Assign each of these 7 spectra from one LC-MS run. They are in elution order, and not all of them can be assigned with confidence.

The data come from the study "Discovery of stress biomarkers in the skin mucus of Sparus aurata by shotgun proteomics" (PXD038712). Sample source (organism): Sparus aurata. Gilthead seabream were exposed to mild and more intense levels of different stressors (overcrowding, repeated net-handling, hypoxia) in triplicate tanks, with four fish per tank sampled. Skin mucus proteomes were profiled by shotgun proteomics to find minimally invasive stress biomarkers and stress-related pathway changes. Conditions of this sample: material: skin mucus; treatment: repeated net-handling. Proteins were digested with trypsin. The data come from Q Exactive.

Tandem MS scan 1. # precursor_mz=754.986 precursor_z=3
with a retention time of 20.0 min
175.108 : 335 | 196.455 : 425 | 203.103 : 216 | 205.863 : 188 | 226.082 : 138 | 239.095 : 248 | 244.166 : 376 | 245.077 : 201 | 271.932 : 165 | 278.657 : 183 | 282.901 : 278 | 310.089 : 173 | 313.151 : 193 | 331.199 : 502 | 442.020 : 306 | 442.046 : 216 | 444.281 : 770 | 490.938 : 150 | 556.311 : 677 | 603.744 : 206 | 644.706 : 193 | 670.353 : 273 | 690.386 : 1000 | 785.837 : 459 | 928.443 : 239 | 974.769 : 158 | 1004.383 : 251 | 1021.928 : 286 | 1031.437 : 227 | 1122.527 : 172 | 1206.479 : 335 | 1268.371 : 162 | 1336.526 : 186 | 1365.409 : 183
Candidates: {"TTETREEEDDEEENPQSPK": 0.90}
Modifications: none
What each peak is:
175.108 : 335 a(2) | 196.455 : 425 ? | 203.103 : 216 b(2) | 205.863 : 188 ? | 226.082 : 138 ? | 239.095 : 248 ? | 244.166 : 376 y(2) | 245.077 : 201 ? | 271.932 : 165 ? | 278.657 : 183 y(5)++ | 282.901 : 278 ? | 310.089 : 173 ? | 313.151 : 193 int PQS | 331.199 : 502 y(3) | 442.020 : 306 ? | 442.046 : 216 ? | 444.281 : 770 ? | 490.938 : 150 ? | 556.311 : 677 y(5) | 603.744 : 206 b(10)++ | 644.706 : 193 ? | 670.353 : 273 y(6) | 690.386 : 1000 ? | 785.837 : 459 ? | 928.443 : 239 y(8) | 974.769 : 158 ? | 1004.383 : 251 ? | 1021.928 : 286 y(17)-H2O++ | 1031.437 : 227 ? | 1122.527 : 172 ? | 1206.479 : 335 b(10) | 1268.371 : 162 ? | 1336.526 : 186 ? | 1365.409 : 183 ?

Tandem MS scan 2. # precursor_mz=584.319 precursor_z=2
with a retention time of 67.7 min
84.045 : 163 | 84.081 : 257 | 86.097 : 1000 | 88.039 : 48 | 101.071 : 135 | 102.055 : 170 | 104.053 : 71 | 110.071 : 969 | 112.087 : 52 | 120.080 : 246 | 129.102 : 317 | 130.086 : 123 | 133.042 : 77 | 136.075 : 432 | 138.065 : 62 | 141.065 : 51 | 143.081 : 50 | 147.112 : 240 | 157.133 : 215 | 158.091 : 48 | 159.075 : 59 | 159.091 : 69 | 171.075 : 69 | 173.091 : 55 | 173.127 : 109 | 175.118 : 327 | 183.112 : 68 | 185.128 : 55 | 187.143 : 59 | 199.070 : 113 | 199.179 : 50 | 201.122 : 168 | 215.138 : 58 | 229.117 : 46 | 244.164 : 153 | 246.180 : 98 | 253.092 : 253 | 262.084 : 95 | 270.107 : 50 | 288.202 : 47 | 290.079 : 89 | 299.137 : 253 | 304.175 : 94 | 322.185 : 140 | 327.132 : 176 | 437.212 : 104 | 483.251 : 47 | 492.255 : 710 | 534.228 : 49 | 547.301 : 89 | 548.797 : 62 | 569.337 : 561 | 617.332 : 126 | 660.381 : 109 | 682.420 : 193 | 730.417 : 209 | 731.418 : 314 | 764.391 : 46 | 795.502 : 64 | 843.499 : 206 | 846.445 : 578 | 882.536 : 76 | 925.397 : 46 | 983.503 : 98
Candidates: {"ALHDALC(+57.02)VIR": 0.99}
Modifications: carbamidomethylation on C7
What each peak is:
84.045 : 163 ? | 84.081 : 257 ? | 86.097 : 1000 imm(L/I) | 88.039 : 48 imm(D) | 101.071 : 135 ? | 102.055 : 170 ? | 104.053 : 71 ? | 110.071 : 969 imm(H) | 112.087 : 52 imm(R-NH3) | 120.080 : 246 ? | 129.102 : 317 ? | 130.086 : 123 ? | 133.042 : 77 imm(C(cam)) | 136.075 : 432 ? | 138.065 : 62 ? | 141.065 : 51 ? | 143.081 : 50 ? | 147.112 : 240 ? | 157.133 : 215 a(2) | 158.091 : 48 y(1)-NH3 | 159.075 : 59 ? | 159.091 : 69 ? | 171.075 : 69 ? | 173.091 : 55 ? | 173.127 : 109 ? | 175.118 : 327 y(1) | 183.112 : 68 ? | 185.128 : 55 b(2) | 187.143 : 59 ? | 199.070 : 113 ? | 199.179 : 50 ? | 201.122 : 168 ? | 215.138 : 58 ? | 229.117 : 46 ? | 244.164 : 153 ? | 246.180 : 98 ? | 253.092 : 253 int HD | 262.084 : 95 ? | 270.107 : 50 ? | 288.202 : 47 y(2) | 290.079 : 89 ? | 299.137 : 253 ? | 304.175 : 94 b(3)-H2O | 322.185 : 140 b(3) | 327.132 : 176 ? | 437.212 : 104 b(4) | 483.251 : 47 y(8)-H2O++ | 492.255 : 710 y(8)++ | 534.228 : 49 ? | 547.301 : 89 y(4) | 548.797 : 62 y(9)++ | 569.337 : 561 ? | 617.332 : 126 ? | 660.381 : 109 y(5) | 682.420 : 193 ? | 730.417 : 209 ? | 731.418 : 314 y(6) | 764.391 : 46 ? | 795.502 : 64 ? | 843.499 : 206 ? | 846.445 : 578 y(7) | 882.536 : 76 ? | 925.397 : 46 ? | 983.503 : 98 y(8)

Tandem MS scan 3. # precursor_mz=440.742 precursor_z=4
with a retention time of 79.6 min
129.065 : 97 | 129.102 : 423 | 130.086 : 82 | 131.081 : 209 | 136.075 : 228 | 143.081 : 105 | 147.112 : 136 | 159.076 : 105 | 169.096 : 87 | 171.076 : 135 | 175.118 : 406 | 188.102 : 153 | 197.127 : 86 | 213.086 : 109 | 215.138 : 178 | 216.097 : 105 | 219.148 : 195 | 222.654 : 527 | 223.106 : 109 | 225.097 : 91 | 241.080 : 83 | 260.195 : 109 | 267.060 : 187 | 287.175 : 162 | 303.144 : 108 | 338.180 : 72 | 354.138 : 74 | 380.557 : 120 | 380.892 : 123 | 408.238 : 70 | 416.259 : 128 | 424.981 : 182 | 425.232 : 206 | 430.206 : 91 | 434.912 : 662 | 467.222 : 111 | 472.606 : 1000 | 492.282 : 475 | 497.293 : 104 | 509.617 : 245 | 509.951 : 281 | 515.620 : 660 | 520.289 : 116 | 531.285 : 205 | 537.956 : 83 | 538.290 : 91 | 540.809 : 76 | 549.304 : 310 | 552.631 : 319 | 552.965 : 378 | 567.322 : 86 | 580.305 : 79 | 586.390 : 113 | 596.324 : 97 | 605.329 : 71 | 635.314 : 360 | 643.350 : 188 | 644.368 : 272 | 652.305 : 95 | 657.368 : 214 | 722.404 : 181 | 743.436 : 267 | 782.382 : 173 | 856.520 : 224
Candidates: {"NTELYRPALEELRR": 0.99}
Modifications: none
What each peak is:
129.065 : 97 ? | 129.102 : 423 ? | 130.086 : 82 ? | 131.081 : 209 ? | 136.075 : 228 imm(Y) | 143.081 : 105 ? | 147.112 : 136 ? | 159.076 : 105 ? | 169.096 : 87 ? | 171.076 : 135 ? | 175.118 : 406 y(1) | 188.102 : 153 a(2) | 197.127 : 86 ? | 213.086 : 109 ? | 215.138 : 178 ? | 216.097 : 105 b(2) | 219.148 : 195 ? | 222.654 : 527 y(3)++ | 223.106 : 109 ? | 225.097 : 91 ? | 241.080 : 83 ? | 260.195 : 109 ? | 267.060 : 187 ? | 287.175 : 162 y(4)++ | 303.144 : 108 ? | 338.180 : 72 ? | 354.138 : 74 ? | 380.557 : 120 y(9)+++ | 380.892 : 123 y(9)+++ M+1 | 408.238 : 70 y(6)++ | 416.259 : 128 ? | 424.981 : 182 ? | 425.232 : 206 ? | 430.206 : 91 ? | 434.912 : 662 y(10)+++ | 467.222 : 111 ? | 472.606 : 1000 y(11)+++ | 492.282 : 475 y(8)++ | 497.293 : 104 ? | 509.617 : 245 ? | 509.951 : 281 ? | 515.620 : 660 y(12)+++ | 520.289 : 116 ? | 531.285 : 205 ? | 537.956 : 83 ? | 538.290 : 91 ? | 540.809 : 76 ? | 549.304 : 310 y(13)+++ | 552.631 : 319 ? | 552.965 : 378 ? | 567.322 : 86 ? | 580.305 : 79 ? | 586.390 : 113 ? | 596.324 : 97 ? | 605.329 : 71 ? | 635.314 : 360 ? | 643.350 : 188 y(10)-NH3++ | 644.368 : 272 ? | 652.305 : 95 ? | 657.368 : 214 ? | 722.404 : 181 ? | 743.436 : 267 ? | 782.382 : 173 ? | 856.520 : 224 ?

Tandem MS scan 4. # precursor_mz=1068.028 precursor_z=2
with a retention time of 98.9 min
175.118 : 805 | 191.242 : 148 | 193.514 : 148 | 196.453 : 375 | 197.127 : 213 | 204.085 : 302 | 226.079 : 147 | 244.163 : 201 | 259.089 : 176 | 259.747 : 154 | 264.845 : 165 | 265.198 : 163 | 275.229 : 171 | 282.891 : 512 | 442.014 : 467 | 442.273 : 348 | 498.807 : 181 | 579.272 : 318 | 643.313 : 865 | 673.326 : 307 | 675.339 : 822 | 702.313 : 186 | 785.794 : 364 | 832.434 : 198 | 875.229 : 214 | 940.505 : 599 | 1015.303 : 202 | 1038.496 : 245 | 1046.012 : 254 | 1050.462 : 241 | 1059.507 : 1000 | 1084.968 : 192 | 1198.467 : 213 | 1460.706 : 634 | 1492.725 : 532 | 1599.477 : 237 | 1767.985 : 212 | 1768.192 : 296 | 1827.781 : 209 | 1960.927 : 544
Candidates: {"RGTGGVDTAAVGGVFDISNADR": 0.60}
What each peak is:
175.118 : 805 y(1) | 191.242 : 148 ? | 193.514 : 148 ? | 196.453 : 375 ? | 197.127 : 213 ? | 204.085 : 302 ? | 226.079 : 147 ? | 244.163 : 201 ? | 259.089 : 176 ? | 259.747 : 154 ? | 264.845 : 165 ? | 265.198 : 163 ? | 275.229 : 171 ? | 282.891 : 512 ? | 442.014 : 467 ? | 442.273 : 348 ? | 498.807 : 181 ? | 579.272 : 318 ? | 643.313 : 865 b(7) | 673.326 : 307 ? | 675.339 : 822 y(6) | 702.313 : 186 ? | 785.794 : 364 ? | 832.434 : 198 ? | 875.229 : 214 ? | 940.505 : 599 ? | 1015.303 : 202 ? | 1038.496 : 245 ? | 1046.012 : 254 ? | 1050.462 : 241 ? | 1059.507 : 1000 prec-NH3++ | 1084.968 : 192 ? | 1198.467 : 213 ? | 1460.706 : 634 b(16) | 1492.725 : 532 y(15) | 1599.477 : 237 ? | 1767.985 : 212 ? | 1768.192 : 296 ? | 1827.781 : 209 ? | 1960.927 : 544 b(21)

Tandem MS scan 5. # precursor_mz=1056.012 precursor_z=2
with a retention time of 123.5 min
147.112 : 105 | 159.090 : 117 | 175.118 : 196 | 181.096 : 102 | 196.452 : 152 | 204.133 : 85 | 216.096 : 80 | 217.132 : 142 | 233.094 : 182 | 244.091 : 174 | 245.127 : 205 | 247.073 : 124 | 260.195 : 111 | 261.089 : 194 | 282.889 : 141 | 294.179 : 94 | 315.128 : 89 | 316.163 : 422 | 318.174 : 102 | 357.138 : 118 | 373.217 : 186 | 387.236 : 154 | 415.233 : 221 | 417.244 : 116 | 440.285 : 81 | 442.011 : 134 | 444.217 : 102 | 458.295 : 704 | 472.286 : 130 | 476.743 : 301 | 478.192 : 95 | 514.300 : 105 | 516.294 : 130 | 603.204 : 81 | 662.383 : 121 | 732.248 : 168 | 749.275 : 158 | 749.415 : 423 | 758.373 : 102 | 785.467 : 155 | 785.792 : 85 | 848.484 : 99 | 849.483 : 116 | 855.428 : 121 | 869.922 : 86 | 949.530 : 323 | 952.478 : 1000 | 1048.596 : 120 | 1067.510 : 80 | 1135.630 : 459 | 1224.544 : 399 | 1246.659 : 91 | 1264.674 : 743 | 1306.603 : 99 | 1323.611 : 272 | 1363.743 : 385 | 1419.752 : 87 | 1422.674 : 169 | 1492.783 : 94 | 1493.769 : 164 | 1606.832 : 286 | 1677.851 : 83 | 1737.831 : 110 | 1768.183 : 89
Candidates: {"EMIPFAVVGSDQEYQVNGK": 0.98}
Modifications: none
What each peak is:
147.112 : 105 y(1) | 159.090 : 117 ? | 175.118 : 196 ? | 181.096 : 102 ? | 196.452 : 152 ? | 204.133 : 85 y(2) | 216.096 : 80 ? | 217.132 : 142 ? | 233.094 : 182 a(2) | 244.091 : 174 ? | 245.127 : 205 ? | 247.073 : 124 ? | 260.195 : 111 ? | 261.089 : 194 b(2) | 282.889 : 141 ? | 294.179 : 94 ? | 315.128 : 89 ? | 316.163 : 422 ? | 318.174 : 102 y(3) | 357.138 : 118 ? | 373.217 : 186 ? | 387.236 : 154 ? | 415.233 : 221 ? | 417.244 : 116 y(4) | 440.285 : 81 ? | 442.011 : 134 ? | 444.217 : 102 ? | 458.295 : 704 ? | 472.286 : 130 ? | 476.743 : 301 ? | 478.192 : 95 ? | 514.300 : 105 ? | 516.294 : 130 ? | 603.204 : 81 ? | 662.383 : 121 ? | 732.248 : 168 ? | 749.275 : 158 ? | 749.415 : 423 ? | 758.373 : 102 ? | 785.467 : 155 ? | 785.792 : 85 ? | 848.484 : 99 ? | 849.483 : 116 ? | 855.428 : 121 ? | 869.922 : 86 ? | 949.530 : 323 ? | 952.478 : 1000 ? | 1048.596 : 120 ? | 1067.510 : 80 ? | 1135.630 : 459 ? | 1224.544 : 399 y(11) | 1246.659 : 91 ? | 1264.674 : 743 ? | 1306.603 : 99 ? | 1323.611 : 272 y(12) | 1363.743 : 385 ? | 1419.752 : 87 ? | 1422.674 : 169 y(13) | 1492.783 : 94 ? | 1493.769 : 164 ? | 1606.832 : 286 ? | 1677.851 : 83 ? | 1737.831 : 110 y(16) | 1768.183 : 89 ?

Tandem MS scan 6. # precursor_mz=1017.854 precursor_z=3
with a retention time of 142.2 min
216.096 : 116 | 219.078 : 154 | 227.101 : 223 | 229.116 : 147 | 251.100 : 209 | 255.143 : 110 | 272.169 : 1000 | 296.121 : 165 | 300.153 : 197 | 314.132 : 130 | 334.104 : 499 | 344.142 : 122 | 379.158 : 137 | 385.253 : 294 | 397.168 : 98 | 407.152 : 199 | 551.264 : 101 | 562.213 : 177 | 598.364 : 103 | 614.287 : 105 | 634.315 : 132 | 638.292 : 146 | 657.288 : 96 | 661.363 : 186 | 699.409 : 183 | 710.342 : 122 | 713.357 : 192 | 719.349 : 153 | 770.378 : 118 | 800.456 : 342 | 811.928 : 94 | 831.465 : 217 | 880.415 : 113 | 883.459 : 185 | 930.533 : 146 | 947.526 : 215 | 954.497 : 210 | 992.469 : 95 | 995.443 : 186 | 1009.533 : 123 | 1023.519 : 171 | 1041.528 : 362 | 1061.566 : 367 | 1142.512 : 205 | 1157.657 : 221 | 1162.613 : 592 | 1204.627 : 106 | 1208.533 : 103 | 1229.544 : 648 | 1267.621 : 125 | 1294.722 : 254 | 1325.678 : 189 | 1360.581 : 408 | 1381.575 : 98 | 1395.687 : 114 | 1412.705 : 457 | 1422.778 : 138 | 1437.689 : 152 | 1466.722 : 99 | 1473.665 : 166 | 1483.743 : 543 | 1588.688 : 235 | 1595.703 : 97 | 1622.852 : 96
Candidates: {"IYEAHVGIASPESTIASYTNFTTNVLPR": 0.99}
Modifications: none
What each peak is:
216.096 : 116 int TN | 219.078 : 154 ? | 227.101 : 223 int PE | 229.116 : 147 ? | 251.100 : 209 int SY | 255.143 : 110 y(2)-NH3 | 272.169 : 1000 y(2) | 296.121 : 165 int SPE-H2O | 300.153 : 197 ? | 314.132 : 130 int SPE | 334.104 : 499 ? | 344.142 : 122 ? | 379.158 : 137 int YTN | 385.253 : 294 y(3) | 397.168 : 98 ? | 407.152 : 199 ? | 551.264 : 101 ? | 562.213 : 177 ? | 598.364 : 103 y(5) | 614.287 : 105 b(5) | 634.315 : 132 b(12)++ | 638.292 : 146 ? | 657.288 : 96 ? | 661.363 : 186 ? | 699.409 : 183 y(6) | 710.342 : 122 ? | 713.357 : 192 b(6) | 719.349 : 153 b(14)-H2O++ | 770.378 : 118 b(7) | 800.456 : 342 y(7) | 811.928 : 94 ? | 831.465 : 217 ? | 880.415 : 113 ? | 883.459 : 185 b(8) | 930.533 : 146 ? | 947.526 : 215 y(8) | 954.497 : 210 b(9) | 992.469 : 95 ? | 995.443 : 186 ? | 1009.533 : 123 ? | 1023.519 : 171 b(10)-H2O | 1041.528 : 362 b(10) | 1061.566 : 367 y(9) | 1142.512 : 205 ? | 1157.657 : 221 ? | 1162.613 : 592 y(10) | 1204.627 : 106 ? | 1208.533 : 103 ? | 1229.544 : 648 ? | 1267.621 : 125 b(12) | 1294.722 : 254 ? | 1325.678 : 189 y(11) | 1360.581 : 408 ? | 1381.575 : 98 ? | 1395.687 : 114 y(12)-NH3 | 1412.705 : 457 y(12) | 1422.778 : 138 ? | 1437.689 : 152 b(14)-H2O | 1466.722 : 99 y(13)-NH3 | 1473.665 : 166 ? | 1483.743 : 543 y(13) | 1588.688 : 235 ? | 1595.703 : 97 ? | 1622.852 : 96 ?

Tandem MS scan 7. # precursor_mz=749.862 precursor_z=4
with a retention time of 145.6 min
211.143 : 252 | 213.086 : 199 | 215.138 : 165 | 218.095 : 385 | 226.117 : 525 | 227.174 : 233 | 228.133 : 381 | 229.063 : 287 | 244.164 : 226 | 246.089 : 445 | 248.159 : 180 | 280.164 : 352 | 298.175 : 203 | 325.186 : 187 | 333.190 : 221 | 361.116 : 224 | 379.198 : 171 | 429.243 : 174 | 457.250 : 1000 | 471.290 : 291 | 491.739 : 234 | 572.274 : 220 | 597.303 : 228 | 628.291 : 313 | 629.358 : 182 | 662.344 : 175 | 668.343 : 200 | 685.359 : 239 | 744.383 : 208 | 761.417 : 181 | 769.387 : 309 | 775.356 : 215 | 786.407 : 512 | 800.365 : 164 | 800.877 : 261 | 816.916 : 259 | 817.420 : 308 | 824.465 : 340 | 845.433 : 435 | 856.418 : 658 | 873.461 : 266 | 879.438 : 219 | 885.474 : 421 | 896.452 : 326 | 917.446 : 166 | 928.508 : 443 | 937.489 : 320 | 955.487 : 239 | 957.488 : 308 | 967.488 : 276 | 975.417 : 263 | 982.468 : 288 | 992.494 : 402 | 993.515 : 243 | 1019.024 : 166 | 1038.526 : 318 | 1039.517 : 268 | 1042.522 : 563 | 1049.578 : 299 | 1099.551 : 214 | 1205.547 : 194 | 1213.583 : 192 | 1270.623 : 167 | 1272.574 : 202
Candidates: {"NMDPLNDNVASLLHQSSDHFVSELWK": 0.90}
Modifications: none
What each peak is:
211.143 : 252 ? | 213.086 : 199 ? | 215.138 : 165 ? | 218.095 : 385 a(2) | 226.117 : 525 ? | 227.174 : 233 ? | 228.133 : 381 ? | 229.063 : 287 b(2)-NH3 | 244.164 : 226 ? | 246.089 : 445 b(2) | 248.159 : 180 ? | 280.164 : 352 ? | 298.175 : 203 ? | 325.186 : 187 ? | 333.190 : 221 y(2) | 361.116 : 224 b(3) | 379.198 : 171 ? | 429.243 : 174 y(3)-NH3 | 457.250 : 1000 ? | 471.290 : 291 ? | 491.739 : 234 ? | 572.274 : 220 y(9)-NH3++ | 597.303 : 228 ? | 628.291 : 313 ? | 629.358 : 182 ? | 662.344 : 175 y(5) | 668.343 : 200 ? | 685.359 : 239 ? | 744.383 : 208 y(6)-NH3 | 761.417 : 181 y(6) | 769.387 : 309 ? | 775.356 : 215 ? | 786.407 : 512 ? | 800.365 : 164 ? | 800.877 : 261 ? | 816.916 : 259 ? | 817.420 : 308 ? | 824.465 : 340 ? | 845.433 : 435 ? | 856.418 : 658 ? | 873.461 : 266 ? | 879.438 : 219 y(23)+++ | 885.474 : 421 ? | 896.452 : 326 ? | 917.446 : 166 ? | 928.508 : 443 ? | 937.489 : 320 ? | 955.487 : 239 ? | 957.488 : 308 ? | 967.488 : 276 ? | 975.417 : 263 ? | 982.468 : 288 ? | 992.494 : 402 y(17)++ | 993.515 : 243 ? | 1019.024 : 166 ? | 1038.526 : 318 ? | 1039.517 : 268 ? | 1042.522 : 563 ? | 1049.578 : 299 ? | 1099.551 : 214 ? | 1205.547 : 194 ? | 1213.583 : 192 y(21)++ | 1270.623 : 167 ? | 1272.574 : 202 ?